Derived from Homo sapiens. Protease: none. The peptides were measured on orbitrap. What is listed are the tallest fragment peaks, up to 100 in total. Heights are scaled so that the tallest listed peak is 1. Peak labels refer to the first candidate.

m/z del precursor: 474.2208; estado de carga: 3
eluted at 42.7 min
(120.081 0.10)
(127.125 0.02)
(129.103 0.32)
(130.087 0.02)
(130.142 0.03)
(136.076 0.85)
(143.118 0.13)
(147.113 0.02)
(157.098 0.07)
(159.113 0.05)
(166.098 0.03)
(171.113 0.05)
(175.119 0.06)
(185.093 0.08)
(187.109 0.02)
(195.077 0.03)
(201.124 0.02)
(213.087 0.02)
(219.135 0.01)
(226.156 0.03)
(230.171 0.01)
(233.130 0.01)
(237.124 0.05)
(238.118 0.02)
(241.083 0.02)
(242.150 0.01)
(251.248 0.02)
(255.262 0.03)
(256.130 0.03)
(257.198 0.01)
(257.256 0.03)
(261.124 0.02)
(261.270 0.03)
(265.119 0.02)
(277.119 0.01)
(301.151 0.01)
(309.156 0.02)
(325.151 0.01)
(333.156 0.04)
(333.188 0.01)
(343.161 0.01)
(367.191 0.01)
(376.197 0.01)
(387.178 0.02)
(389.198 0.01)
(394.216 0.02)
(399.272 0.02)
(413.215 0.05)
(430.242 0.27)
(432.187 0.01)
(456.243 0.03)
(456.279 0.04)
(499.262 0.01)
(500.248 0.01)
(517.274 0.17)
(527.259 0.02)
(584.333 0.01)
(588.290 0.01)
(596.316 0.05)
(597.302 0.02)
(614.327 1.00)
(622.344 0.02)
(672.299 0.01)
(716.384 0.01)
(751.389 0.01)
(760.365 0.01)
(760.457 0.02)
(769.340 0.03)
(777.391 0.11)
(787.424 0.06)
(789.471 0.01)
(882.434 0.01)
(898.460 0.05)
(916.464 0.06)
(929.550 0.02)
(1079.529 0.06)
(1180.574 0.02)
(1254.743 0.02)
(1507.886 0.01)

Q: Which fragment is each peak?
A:
imm Y	136.076
imm F	120.081
y7	916.464
y8	1079.529
y6	787.424
y7-H2O	898.460
a2	213.087
y6++	394.216
y9	1180.574
b2	241.083
y4	588.290
y2-H2O	277.119
y3	432.187
y5	716.384

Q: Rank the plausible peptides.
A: (-17.03)-QETYEAKRHEF [confident]